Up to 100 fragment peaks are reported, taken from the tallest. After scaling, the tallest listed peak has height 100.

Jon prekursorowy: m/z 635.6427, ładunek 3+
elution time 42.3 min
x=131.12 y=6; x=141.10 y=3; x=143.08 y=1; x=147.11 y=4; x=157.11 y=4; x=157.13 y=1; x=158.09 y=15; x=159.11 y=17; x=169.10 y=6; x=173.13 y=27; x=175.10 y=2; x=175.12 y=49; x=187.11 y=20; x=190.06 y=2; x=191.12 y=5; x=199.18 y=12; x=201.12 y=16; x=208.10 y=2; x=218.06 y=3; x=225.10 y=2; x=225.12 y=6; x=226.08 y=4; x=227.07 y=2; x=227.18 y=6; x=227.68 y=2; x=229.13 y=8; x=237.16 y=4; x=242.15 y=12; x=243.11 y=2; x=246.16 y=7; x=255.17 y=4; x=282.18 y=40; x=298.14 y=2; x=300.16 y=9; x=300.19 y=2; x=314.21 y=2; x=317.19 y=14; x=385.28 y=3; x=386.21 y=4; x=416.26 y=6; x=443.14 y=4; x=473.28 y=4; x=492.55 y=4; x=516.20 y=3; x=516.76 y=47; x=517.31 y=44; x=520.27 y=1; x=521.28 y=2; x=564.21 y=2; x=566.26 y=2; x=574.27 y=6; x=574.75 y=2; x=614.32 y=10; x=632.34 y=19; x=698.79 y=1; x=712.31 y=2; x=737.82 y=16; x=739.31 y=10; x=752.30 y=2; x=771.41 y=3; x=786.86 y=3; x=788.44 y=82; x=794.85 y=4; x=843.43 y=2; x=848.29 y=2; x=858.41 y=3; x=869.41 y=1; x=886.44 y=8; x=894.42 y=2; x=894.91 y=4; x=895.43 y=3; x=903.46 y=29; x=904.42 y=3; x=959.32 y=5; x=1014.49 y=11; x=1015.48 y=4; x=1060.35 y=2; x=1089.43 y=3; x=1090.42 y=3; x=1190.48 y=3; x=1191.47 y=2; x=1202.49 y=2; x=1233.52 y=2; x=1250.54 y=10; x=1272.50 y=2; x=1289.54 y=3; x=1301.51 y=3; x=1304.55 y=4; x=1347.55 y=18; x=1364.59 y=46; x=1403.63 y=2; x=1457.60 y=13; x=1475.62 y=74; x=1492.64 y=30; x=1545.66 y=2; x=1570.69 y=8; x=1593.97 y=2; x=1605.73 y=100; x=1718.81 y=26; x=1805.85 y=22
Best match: VSILQNCDEDRDTVAAR
Match confidence: 0.99
Modifications: none
Formula: C76H129N25O30S
Theoretical neutral mass: 1903.9058 Da
Mass error: +0.3 ppm
Protein's organism: Priestia megaterium
Residues the ladder does not order: D12-T13
Assigned peaks: 1605.73 y14, 788.44 y7, 1475.62 y13-NH3, 175.12 y1, 516.76 y9²⁺, 1364.59 y12, 282.18 b3-H2O, 1492.64 y13, 903.46 y8, 173.13 SI-CO internal, 1718.81 y15, 1805.85 y16, 187.11 b2, 632.34 y6, 1347.55 y12-NH3, 159.11 a2, 201.12 SI internal, 737.82 y13-H2O²⁺, 158.09 y1-NH3, 317.19 y3, 199.18 IL-CO internal, 242.15 LQ internal, 1014.49 y9-H2O, 1250.54 y11, 614.32 y6-H2O, 300.16 y3-NH3, 886.44 y8-NH3, 229.13 y2-NH3, 246.16 y2, 574.27 y10²⁺, 227.18 IL internal, 416.26 y4, 169.10 b2-H2O, 157.11 y1-H2O, 386.21 y7-NH3²⁺, 1015.48 y9-NH3, 894.91 y16-NH3²⁺, 771.41 y7-NH3, 516.20 DEDR internal, 218.06 NC internal, 1233.52 y11-NH3, 300.19 b3, 314.21 SIL internal, 190.06 NC-CO internal, 243.11 QN internal, 894.42 y16-H2O²⁺, 143.08 AA internal

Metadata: The analysed material came from Priestia megaterium NBRC 15308 = ATCC 14581. Experimental condition: strain: NBRC 15308 (ATCC 14581). The peptides come from proteins digested with trypsin. These spectra were measured on Q Exactive.